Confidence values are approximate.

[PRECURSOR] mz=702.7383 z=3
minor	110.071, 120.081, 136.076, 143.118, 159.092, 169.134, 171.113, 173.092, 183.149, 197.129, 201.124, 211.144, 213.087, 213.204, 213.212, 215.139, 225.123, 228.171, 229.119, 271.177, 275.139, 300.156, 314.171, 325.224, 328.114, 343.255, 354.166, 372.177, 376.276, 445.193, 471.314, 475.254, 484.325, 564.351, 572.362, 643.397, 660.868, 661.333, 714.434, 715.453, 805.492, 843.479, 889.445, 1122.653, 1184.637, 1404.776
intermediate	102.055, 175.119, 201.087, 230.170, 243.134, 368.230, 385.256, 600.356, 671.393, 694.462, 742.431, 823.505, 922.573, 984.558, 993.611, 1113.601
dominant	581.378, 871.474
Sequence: (+229.16)-LQEAAELEAVELPVPIR - very strong, 99%
Mass error: -0.2 ppm
Intensity explained: 92%
Bonds covered: 15 of 16
Organism: Homo sapiens
Neutral mass: 2105.193 Da
Order not fixed by the main ion series: P15-I16
Peak identities:
102.055  imm E
143.118  AV-CO internal
169.134  PV-CO internal
171.113  AV internal
173.092  EA-CO internal
175.119  y1
183.149  LP-CO internal
197.129  PV internal
201.087  EA internal
201.124  VE-CO internal
211.144  LP internal
215.139  EL-CO internal
225.123  EL-H2O internal
229.119  VE internal
230.170  intact tag
243.134  EL internal
271.177  y2-NH3
300.156  EAV internal
314.171  AEL internal
343.255  b1
354.166  ELE-H2O internal
368.230  y3-NH3
372.177  ELE internal
385.256  y3
471.314  b2
484.325  y4
564.351  y5-NH3
572.362  a3
581.378  y5
600.356  b3
643.397  a4
671.393  b4
694.462  y6
714.434  a5
742.431  b5
805.492  y7-H2O
823.505  y7
843.479  a6
871.474  b6
922.573  y8
984.558  b7
993.611  y9
1113.601  b8
1122.653  y10
1184.637  b9

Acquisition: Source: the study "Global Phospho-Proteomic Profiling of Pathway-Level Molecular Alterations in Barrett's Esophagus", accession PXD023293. Species sampled: Homo sapiens. The digest was prepared with trypsin. MS instrument: Q Exactive HF-X. Fragment m/z values are singly charged equivalents where a charge could be assigned, and as recorded otherwise.